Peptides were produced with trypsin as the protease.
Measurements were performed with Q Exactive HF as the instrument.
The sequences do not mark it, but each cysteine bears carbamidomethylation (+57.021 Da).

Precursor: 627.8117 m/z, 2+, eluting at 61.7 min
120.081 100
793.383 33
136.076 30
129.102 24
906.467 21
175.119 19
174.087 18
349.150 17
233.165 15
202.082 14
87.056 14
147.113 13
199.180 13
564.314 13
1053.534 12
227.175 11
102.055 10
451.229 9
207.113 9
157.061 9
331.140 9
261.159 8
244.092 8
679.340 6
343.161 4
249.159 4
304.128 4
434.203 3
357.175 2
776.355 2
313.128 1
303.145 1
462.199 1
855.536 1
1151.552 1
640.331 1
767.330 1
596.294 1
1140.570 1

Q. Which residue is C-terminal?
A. It is arginine (R).

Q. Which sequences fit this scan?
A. NSFINDIFER
ID confidence: confident, 99%

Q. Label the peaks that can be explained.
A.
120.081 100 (imm. F)
793.383 33 (y6)
136.076 30 (?)
129.102 24 (?)
906.467 21 (y7)
175.119 19 (y1)
174.087 18 (a2)
349.150 17 (b3)
233.165 15 (FI-CO internal)
202.082 14 (b2)
87.056 14 (a1)
147.113 13 (?)
199.180 13 (?)
564.314 13 (y4)
1053.534 12 (y8)
227.175 11 (?)
102.055 10 (imm. E)
451.229 9 (y3)
207.113 9 (?)
157.061 9 (?)
331.140 9 (b3-H2O)
261.159 8 (FI internal)
244.092 8 (?)
679.340 6 (y5)
343.161 4 (IND internal)
249.159 4 (?)
304.128 4 (?)
434.203 3 (y3-NH3)
357.175 2 (?)
776.355 2 (y6-NH3)
313.128 1 (?)
303.145 1 (?)
462.199 1 (?)
855.536 1 (?)
1151.552 1 (?)
640.331 1 (?)
767.330 1 (?)
596.294 1 (?)
1140.570 1 (y9)

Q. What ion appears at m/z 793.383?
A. Assignment for m/z 793.383: y6, i.e. the last 6 residues (NDIFER), charge 1+.

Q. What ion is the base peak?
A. You are looking at imm. F at m/z 120.081, which corresponds to the immonium ion of phenylalanine.